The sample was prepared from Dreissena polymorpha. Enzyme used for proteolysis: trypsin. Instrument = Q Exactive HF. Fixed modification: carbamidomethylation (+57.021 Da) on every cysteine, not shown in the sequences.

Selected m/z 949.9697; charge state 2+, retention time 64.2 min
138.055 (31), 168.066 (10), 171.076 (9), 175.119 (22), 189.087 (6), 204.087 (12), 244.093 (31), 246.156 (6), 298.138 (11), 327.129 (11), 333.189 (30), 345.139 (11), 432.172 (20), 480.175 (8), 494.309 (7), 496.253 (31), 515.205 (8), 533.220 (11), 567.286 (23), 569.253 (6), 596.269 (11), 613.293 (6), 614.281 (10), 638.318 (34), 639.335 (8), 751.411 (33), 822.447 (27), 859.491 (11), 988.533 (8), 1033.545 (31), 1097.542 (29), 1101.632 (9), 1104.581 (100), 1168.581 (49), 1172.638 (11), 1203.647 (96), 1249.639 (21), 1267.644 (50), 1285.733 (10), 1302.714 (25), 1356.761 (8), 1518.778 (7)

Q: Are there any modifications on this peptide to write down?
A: Yes, it has oxidation on M9.

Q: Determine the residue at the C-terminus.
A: Arginine (R)

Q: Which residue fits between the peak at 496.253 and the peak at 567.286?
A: A gap of 71.033 fits alanine (A), residue mass 71.037.

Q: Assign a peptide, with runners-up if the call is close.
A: STQDTVVAM[Oxidation]QALAAYSAR - 99%

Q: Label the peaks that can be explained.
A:
171.076 → b2-18
175.119 → y1
189.087 → b2
246.156 → y2
327.129 → int TQD-18
333.189 → y3
345.139 → int TQD
432.172 → b4
496.253 → y4
515.205 → b5-18
533.220 → b5
567.286 → y5
614.281 → b6-18
751.411 → y7
822.447 → y8
1033.545 → y10-64
1097.542 → y10
1104.581 → y11-64
1168.581 → y11
1203.647 → y12-64
1249.639 → y12-18
1267.644 → y12
1302.714 → y13-64
Probably co-isolated: DAGAGGLALAIEGPSKTEIK [z=2] - b3 244.093, b8 613.293, y8 859.491, y9 988.533, y12 1285.733